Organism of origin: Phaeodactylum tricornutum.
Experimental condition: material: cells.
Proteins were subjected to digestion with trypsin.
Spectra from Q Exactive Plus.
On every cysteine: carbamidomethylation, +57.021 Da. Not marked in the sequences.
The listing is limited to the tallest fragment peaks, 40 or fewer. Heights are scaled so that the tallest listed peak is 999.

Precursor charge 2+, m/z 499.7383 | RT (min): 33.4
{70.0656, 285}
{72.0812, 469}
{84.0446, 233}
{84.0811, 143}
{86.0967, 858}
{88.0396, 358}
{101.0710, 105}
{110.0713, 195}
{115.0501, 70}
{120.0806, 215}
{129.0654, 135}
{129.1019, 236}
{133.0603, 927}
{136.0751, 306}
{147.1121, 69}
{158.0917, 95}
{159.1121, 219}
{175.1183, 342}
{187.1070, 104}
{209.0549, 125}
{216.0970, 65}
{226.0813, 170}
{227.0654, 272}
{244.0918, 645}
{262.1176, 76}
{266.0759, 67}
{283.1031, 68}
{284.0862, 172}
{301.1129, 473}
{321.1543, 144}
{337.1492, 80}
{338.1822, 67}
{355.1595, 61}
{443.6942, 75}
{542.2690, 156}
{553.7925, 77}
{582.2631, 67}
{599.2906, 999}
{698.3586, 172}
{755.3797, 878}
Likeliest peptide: DQGVGGFYR 99%
Precursor error: +0.3 ppm; Intensity explained: 64%; Cleavages seen: 6 of 8; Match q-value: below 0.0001; Species: Phaeodactylum tricornutum; Precursor neutral mass: 997.462 Da
Matched peaks:
- 72.0812: imm(V)
- 84.0446: imm(Q-NH3)
- 88.0396: a1
- 101.0710: imm(Q)
- 115.0501: GG internal
- 120.0806: imm(F)
- 136.0751: imm(Y)
- 158.0917: y1-NH3
- 175.1183: y1
- 216.0970: a2
- 226.0813: b2-H2O
- 227.0654: b2-NH3
- 244.0918: b2
- 262.1176: GGF internal
- 283.1031: b3-H2O
- 284.0862: b3-NH3
- 301.1129: b3
- 321.1543: y2-NH3
- 338.1822: y2
- 542.2690: y4
- 582.2631: y5-NH3
- 599.2906: y5
- 698.3586: y6
- 755.3797: y7